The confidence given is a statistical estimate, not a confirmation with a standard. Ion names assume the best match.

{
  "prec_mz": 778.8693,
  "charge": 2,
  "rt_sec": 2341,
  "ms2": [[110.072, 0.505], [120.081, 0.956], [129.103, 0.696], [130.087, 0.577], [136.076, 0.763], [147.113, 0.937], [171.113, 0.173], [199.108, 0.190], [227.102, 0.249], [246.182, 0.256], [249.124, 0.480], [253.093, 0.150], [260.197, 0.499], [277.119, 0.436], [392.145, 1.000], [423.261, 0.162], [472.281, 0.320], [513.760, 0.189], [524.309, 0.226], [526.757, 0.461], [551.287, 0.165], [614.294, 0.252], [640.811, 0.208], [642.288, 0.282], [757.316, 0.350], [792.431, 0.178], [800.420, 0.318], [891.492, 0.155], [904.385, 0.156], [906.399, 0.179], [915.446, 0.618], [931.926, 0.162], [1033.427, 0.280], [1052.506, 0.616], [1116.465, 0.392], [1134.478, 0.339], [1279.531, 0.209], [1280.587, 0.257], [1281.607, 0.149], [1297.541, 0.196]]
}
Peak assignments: 147.113: y1+ +K | 260.197: y2+ +L | 423.261: y3+ +Y | 524.309: y4+ +T | 800.420: y6+ +FE | 915.446: y7+ +D | 1052.506: y8+ +H | 526.757: y8++ | 640.811: y10++ +DL | 277.119: b2+ +FE | 392.145: b3+ +D | 642.288: b5+ +LH | 757.316: b6+ +D | 904.385: b7+ +F | 1033.427: b8+ +E | 1134.478: b9+ +T | 1297.541: b10+ +Y | 129.103: y1-H2O+ | 130.087: y1-NH3+ | 1116.465: b9-H2O+ | 1279.531: b10-H2O+ | 249.124: a2+ | 614.294: a5+ | 253.093: int HD | 110.072: imm. H | 120.081: imm. F | 136.076: imm. Y
Assignment: FEDLHDFETYLK - very high, 99%
Molecular formula: C73H101N15O23 | Matched intensity: 82% | Backbone bonds with an ion: 10 of 11 | Protein: Respiratory growth induced protein 2 (RGI2, P40188) | Position in protein: 27-38 | Observed mass: 1555.724 Da | Peptide ends: one end was not made by the enzyme | Order not fixed by the main ion series: F1-E2

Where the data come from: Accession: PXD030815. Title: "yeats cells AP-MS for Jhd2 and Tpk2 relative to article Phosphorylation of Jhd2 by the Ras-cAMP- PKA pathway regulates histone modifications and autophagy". The sample was prepared from Saccharomyces cerevisiae. The sample: material: affinity-purified protein complexes from cell lysate; medium: YPD rich medium; time: grown to OD600 1.0; extract: anti-FLAG or IgG bead affinity purification, on-bead trypsin digest. Proteolysis was carried out with trypsin. Instrument: Q Exactive HF; fragmentation: HCD.